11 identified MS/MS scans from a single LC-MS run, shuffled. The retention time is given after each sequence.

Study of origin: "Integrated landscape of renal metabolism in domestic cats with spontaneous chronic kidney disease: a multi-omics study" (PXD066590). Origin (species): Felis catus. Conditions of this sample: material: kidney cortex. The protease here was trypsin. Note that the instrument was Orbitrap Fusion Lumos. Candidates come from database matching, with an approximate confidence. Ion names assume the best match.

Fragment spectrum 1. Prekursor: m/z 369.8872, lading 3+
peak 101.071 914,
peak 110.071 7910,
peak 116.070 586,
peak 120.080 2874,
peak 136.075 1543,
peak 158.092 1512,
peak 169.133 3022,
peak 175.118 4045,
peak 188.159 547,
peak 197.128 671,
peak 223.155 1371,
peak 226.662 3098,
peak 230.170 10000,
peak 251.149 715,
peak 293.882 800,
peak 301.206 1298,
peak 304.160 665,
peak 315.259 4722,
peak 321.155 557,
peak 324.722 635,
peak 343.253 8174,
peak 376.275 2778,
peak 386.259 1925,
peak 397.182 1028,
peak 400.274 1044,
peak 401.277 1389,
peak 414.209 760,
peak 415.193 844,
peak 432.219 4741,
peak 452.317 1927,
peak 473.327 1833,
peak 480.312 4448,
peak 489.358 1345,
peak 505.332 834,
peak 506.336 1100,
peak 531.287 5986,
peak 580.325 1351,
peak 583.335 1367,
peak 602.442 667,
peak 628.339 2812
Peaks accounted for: 101.071 -> imm Q, 110.071 -> imm H, 158.092 -> y1-NH3, 169.133 -> int. PV-CO, 175.118 -> y1, 197.128 -> int. PV, 230.170 -> tag ion, 304.160 -> y2, 315.259 -> a1, 343.253 -> b1, 414.209 -> y3-H2O, 415.193 -> y3-NH3, 432.219 -> y3, 452.317 -> a2, 480.312 -> b2, 531.287 -> y4, 628.339 -> y5
Match: [TMT6plex]-LHPVQER, probability 99%
tR = 21.5 min

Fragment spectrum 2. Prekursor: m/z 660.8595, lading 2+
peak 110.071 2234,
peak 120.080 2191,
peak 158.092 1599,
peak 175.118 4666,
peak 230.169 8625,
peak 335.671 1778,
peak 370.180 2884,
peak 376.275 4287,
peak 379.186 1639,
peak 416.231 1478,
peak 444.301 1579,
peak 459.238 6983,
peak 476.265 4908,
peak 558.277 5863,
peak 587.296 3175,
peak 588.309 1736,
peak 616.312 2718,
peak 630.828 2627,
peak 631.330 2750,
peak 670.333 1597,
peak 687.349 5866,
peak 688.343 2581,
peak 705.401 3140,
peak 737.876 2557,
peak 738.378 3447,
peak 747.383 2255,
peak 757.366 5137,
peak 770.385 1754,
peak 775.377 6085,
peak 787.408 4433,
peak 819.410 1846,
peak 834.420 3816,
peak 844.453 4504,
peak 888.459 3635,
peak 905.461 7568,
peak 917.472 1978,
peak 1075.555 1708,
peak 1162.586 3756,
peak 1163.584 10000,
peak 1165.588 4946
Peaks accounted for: 120.080 -> imm F, 158.092 -> y1-NH3, 175.118 -> y1, 230.169 -> tag ion, 416.231 -> b2, 616.312 -> b4, 687.349 -> b5, 705.401 -> y7, 834.420 -> b6, 888.459 -> y9-NH3, 905.461 -> b7, 1075.555 -> b9
Match: [TMT6plex]-GEAEAFAIGAR, probability 99%
tR = 60.9 min

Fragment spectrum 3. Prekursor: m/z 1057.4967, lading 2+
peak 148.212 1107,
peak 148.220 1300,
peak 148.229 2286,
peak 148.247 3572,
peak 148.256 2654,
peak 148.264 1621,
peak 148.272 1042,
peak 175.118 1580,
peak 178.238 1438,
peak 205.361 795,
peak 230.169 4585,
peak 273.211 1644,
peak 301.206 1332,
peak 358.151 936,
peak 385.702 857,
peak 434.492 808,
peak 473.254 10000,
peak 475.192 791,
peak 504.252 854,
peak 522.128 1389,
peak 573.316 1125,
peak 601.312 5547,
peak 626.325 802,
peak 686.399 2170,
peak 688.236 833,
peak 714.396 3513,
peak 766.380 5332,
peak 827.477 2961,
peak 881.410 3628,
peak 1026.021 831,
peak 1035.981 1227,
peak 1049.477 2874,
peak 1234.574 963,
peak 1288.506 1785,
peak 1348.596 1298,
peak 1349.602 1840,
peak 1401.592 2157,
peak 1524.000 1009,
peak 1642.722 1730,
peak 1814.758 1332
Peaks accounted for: 175.118 -> y1, 230.169 -> tag ion, 273.211 -> a1, 301.206 -> b1, 473.254 -> b3, 504.252 -> y5, 522.128 -> int. C[Carbamidomethyl]MDD, 573.316 -> a4, 601.312 -> b4, 686.399 -> a5, 714.396 -> b5, 766.380 -> y7, 827.477 -> b6, 881.410 -> y8, 1348.596 -> b10, 1349.602 -> b10 isotope
Match: [TMT6plex]-AGDQIIC[Carbamidomethyl]MDDVYGGTNR, probability 99%
tR = 111.4 min

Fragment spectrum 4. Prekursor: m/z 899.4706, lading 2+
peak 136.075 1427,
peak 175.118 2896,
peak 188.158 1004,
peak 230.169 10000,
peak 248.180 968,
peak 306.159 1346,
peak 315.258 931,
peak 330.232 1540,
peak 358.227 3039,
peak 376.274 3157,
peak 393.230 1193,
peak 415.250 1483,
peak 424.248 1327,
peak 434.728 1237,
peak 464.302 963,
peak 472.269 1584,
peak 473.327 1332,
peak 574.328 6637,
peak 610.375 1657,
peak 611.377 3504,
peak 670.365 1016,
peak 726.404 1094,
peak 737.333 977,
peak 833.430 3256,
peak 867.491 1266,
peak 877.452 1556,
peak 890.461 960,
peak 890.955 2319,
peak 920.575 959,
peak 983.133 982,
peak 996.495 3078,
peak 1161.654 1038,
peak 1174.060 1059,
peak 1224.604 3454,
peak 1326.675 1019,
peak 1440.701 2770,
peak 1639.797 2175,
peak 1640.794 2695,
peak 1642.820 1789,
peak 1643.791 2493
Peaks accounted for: 136.075 -> imm Y, 175.118 -> y1, 230.169 -> tag ion, 330.232 -> a1, 358.227 -> b1, 415.250 -> b2, 472.269 -> b3, 574.328 -> y5, 670.365 -> b5, 833.430 -> b6, 890.461 -> parent-H2O^2+, 890.955 -> parent-NH3^2+, 996.495 -> b7, 1224.604 -> b9, 1440.701 -> y13
Match: [TMT6plex]-QGGPTYYIDTNALR, probability 99%
tR = 95.6 min

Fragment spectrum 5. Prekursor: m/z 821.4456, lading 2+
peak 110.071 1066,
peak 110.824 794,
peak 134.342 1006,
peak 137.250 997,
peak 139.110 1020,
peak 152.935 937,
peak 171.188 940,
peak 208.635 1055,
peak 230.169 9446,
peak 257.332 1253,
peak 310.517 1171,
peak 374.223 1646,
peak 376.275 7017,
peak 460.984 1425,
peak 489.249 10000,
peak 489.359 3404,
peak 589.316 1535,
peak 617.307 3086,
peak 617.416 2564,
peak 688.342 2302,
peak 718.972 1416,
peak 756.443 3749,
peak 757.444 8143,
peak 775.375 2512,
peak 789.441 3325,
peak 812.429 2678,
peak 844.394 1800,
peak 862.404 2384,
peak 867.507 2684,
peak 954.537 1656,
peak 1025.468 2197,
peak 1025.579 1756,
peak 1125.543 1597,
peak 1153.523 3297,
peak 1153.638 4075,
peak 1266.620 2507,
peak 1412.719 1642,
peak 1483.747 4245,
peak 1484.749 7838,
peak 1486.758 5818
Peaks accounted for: 230.169 -> tag ion, 374.223 -> b2, 376.275 -> y1, 489.249 -> b3, 489.359 -> y2, 589.316 -> a5, 617.307 -> b5, 617.416 -> y3, 688.342 -> b6, 775.375 -> b7, 812.429 -> parent-H2O^2+, 844.394 -> b8-H2O, 862.404 -> b8, 867.507 -> y5, 954.537 -> y6, 1025.468 -> b9, 1025.579 -> y7, 1153.523 -> b10, 1153.638 -> y9, 1266.620 -> b11
Match: [TMT6plex]-GSDGAASSYQLK[TMT6plex], probability 99%
tR = 41.0 min

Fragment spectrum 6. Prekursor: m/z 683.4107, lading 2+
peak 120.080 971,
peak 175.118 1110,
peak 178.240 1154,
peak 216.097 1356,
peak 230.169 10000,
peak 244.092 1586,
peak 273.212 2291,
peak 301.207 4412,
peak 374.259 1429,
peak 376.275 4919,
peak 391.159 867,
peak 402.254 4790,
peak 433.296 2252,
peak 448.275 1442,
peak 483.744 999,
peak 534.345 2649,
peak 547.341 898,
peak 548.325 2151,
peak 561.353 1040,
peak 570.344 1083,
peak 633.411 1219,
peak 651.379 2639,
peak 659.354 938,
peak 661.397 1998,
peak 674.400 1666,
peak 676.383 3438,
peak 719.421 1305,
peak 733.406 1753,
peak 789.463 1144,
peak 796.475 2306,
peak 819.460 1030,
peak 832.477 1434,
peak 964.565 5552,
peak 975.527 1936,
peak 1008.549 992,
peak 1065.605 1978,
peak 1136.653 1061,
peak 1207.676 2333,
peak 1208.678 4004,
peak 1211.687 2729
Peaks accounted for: 230.169 -> tag ion, 273.212 -> a1, 301.207 -> b1, 374.259 -> a2, 376.275 -> y1, 402.254 -> b2, 433.296 -> y2, 534.345 -> y3, 570.344 -> b4, 633.411 -> y4, 674.400 -> parent-H2O^2+, 733.406 -> b5, 796.475 -> y5, 832.477 -> b6, 964.565 -> y7, 1065.605 -> y8
Match: [TMT6plex]-ATPAYVTGK[TMT6plex], probability 99%
tR = 41.0 min

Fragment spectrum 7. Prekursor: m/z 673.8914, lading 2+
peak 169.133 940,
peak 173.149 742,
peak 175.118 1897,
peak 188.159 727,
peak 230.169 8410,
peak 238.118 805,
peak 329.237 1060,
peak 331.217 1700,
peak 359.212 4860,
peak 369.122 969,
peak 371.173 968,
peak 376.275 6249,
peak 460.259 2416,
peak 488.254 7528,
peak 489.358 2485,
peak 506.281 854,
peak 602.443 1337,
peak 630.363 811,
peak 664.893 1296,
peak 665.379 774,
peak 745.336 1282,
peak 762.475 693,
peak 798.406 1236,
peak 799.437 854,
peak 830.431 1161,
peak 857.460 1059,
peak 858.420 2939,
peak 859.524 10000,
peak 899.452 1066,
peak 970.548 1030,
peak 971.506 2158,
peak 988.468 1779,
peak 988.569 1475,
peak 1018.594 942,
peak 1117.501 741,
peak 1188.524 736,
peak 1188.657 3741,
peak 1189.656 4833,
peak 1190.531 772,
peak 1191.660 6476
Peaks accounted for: 230.169 -> tag ion, 331.217 -> a1, 359.212 -> b1, 371.173 -> int. PC[Carbamidomethyl]L, 376.275 -> y1, 460.259 -> a2, 488.254 -> b2, 489.358 -> y2, 602.443 -> y3, 665.379 -> parent-NH3^2+, 745.336 -> b4, 762.475 -> y4, 830.431 -> a5, 858.420 -> b5, 859.524 -> y5, 970.548 -> y6-H2O, 971.506 -> b6, 988.569 -> y6
Match: [TMT6plex]-EEPC[Carbamidomethyl]LLK[TMT6plex], probability 99%
tR = 64.8 min

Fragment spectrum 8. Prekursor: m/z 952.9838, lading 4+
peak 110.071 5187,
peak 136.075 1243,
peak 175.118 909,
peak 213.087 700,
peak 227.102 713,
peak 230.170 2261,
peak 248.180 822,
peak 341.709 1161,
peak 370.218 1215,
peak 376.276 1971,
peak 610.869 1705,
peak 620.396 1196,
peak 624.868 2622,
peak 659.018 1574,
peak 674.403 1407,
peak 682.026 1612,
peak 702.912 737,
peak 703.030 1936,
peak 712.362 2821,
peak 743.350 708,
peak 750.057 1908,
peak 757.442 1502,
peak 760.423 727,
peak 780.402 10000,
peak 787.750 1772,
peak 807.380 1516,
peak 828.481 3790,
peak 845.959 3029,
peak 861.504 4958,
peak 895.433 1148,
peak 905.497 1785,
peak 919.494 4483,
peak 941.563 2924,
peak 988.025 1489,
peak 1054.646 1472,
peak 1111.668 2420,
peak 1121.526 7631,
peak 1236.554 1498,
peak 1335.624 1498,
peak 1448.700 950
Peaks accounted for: 110.071 -> imm H, 175.118 -> y1, 213.087 -> int. DP, 227.102 -> int. PE, 230.170 -> tag ion, 624.868 -> b11^2+, 659.018 -> b18^3+, 674.403 -> b12^2+, 702.912 -> b13^2+, 712.362 -> b19^3+, 750.057 -> b20^3+, 757.442 -> b6, 760.423 -> b14^2+, 780.402 -> y6, 787.750 -> b21^3+, 828.481 -> b7, 845.959 -> b16^2+, 895.433 -> y7, 919.494 -> b17^2+, 941.563 -> b8, 988.025 -> b18^2+, 1054.646 -> b9, 1111.668 -> b10, 1121.526 -> y9, 1236.554 -> y10, 1335.624 -> y11, 1448.700 -> y12
Match: [TMT6plex]-AQGLTGAILGHVGDGNFHC[Carbamidomethyl]LLLVDPEDPEELHR, probability 99%
tR = 143.7 min

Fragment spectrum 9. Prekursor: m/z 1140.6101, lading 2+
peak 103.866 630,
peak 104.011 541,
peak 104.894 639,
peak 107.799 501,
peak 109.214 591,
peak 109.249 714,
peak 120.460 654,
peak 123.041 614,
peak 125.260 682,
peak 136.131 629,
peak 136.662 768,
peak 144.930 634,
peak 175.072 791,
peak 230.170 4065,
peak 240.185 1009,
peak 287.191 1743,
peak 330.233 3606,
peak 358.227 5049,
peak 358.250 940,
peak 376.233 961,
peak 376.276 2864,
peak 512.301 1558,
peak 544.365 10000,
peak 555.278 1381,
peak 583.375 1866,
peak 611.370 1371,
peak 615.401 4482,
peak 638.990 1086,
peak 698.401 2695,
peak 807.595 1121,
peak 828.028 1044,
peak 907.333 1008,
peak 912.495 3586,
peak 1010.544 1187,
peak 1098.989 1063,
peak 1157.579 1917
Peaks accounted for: 230.170 -> tag ion, 287.191 -> b1, 330.233 -> a2, 358.227 -> b2, 376.276 -> y1, 512.301 -> b4, 544.365 -> y3, 555.278 -> int. PGVSVD, 583.375 -> a5, 611.370 -> b5, 615.401 -> y4, 698.401 -> b6, 912.495 -> b8, 1010.544 -> y7, 1157.579 -> b10
Match: [TMT6plex]-GAPGVSVDMNITYMAPAK[TMT6plex], probability 99%
tR = 131.0 min

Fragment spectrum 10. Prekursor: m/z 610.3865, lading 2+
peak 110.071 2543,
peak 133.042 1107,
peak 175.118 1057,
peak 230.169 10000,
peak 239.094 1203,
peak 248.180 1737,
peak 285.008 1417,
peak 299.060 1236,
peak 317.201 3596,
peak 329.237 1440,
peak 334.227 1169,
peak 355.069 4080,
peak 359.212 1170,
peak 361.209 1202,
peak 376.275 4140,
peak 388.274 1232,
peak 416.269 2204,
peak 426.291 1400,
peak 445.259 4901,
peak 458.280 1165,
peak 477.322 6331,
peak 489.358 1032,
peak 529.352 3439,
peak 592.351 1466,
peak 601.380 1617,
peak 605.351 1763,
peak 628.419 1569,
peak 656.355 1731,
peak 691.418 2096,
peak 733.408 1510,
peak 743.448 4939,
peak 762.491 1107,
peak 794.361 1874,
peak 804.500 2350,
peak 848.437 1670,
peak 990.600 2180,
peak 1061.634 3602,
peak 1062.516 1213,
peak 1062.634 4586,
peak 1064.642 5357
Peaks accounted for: 230.169 -> tag ion, 317.201 -> b1, 376.275 -> y1, 388.274 -> a2, 416.269 -> b2, 477.322 -> y2, 529.352 -> b3, 592.351 -> y3, 601.380 -> parent-H2O^2+, 628.419 -> b4, 691.418 -> y4, 743.448 -> b5, 804.500 -> y5
Match: [TMT6plex]-SVIVDTK[TMT6plex], probability 98%
tR = 46.0 min

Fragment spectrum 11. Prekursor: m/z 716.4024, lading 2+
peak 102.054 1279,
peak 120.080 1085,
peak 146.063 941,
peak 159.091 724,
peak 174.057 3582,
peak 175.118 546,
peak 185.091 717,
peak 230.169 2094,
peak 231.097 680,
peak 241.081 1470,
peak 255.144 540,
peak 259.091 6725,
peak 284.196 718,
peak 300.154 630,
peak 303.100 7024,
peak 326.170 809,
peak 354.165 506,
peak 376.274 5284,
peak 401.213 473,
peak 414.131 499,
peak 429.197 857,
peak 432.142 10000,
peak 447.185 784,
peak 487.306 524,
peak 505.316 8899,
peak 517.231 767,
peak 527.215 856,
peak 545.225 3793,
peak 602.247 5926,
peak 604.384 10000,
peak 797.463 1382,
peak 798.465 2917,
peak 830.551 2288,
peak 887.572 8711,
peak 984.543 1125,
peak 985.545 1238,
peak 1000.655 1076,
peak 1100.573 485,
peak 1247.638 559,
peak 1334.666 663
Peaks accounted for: 102.054 -> imm E, 146.063 -> a1, 174.057 -> b1, 230.169 -> tag ion, 231.097 -> int. EE-CO, 241.081 -> int. EE-H2O, 259.091 -> int. EE, 284.196 -> int. IGI, 300.154 -> int. EIG, 303.100 -> b2, 376.274 -> y1, 414.131 -> b3-H2O, 429.197 -> int. EEIG, 432.142 -> b3, 487.306 -> y2-H2O, 505.316 -> y2, 517.231 -> a4, 527.215 -> b4-H2O, 545.225 -> b4, 602.247 -> b5, 604.384 -> y3, 830.551 -> y5, 887.572 -> y6, 1000.655 -> y7
Match: [Acetyl]-MEEIGILVEK[TMT6plex], probability 99%
tR = 159.0 min